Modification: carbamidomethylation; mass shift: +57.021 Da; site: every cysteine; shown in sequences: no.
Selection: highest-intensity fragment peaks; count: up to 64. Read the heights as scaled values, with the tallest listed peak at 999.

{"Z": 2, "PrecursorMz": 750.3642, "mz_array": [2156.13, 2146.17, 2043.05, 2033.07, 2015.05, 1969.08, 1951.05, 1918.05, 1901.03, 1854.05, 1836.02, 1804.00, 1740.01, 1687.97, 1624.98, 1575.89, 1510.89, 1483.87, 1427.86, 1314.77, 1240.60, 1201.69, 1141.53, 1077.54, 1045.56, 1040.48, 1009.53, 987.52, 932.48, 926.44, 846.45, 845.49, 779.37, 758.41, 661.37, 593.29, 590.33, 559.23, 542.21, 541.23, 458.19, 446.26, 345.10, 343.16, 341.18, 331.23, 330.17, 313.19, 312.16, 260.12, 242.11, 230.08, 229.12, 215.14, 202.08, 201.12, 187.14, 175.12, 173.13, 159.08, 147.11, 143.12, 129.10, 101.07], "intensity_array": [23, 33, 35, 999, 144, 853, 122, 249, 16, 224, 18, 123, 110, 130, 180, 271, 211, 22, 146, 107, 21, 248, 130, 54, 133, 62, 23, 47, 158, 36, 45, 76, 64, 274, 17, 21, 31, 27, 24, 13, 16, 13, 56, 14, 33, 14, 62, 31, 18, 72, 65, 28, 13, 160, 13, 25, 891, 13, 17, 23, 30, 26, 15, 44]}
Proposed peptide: TGTVTNFWM[Oxidation]DAIK, 0.90
Mods: oxidation on M9
Elemental formula: C67H102N16O21S
Intensity explained: 9%
Backbone bonds with an ion: 10 of 12
Observed mass: 1498.714 Da
Stretches of unproven order: T1-G2, A11-I12
Fragment assignments: y1-H2O (129.10); y1 (147.11); b2 (159.08); b3-H2O (242.11); b3 (260.12); y3 (331.23); b4-H2O (341.18); y4 (446.26); y5 (593.29); y6 (779.37); y7 (926.44); y8 (1040.48); y9-CH4SO (1077.54); y9 (1141.53); y10 (1240.60)

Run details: Sample from Nicotiana benthamiana. Sample conditions: material: leaf nuclear fractions and isolated Cajal bodies; extract: fluorescence-activated sorted nuclei and particles, crosslink reversed; method: label-free, Orbitrap Exploris 480, top20 HCD; pooled peak list. The peptides result from digestion with trypsin. These are deconvoluted peaks, so an ion of higher charge, the precursor included, can appear at its 1+ m/z.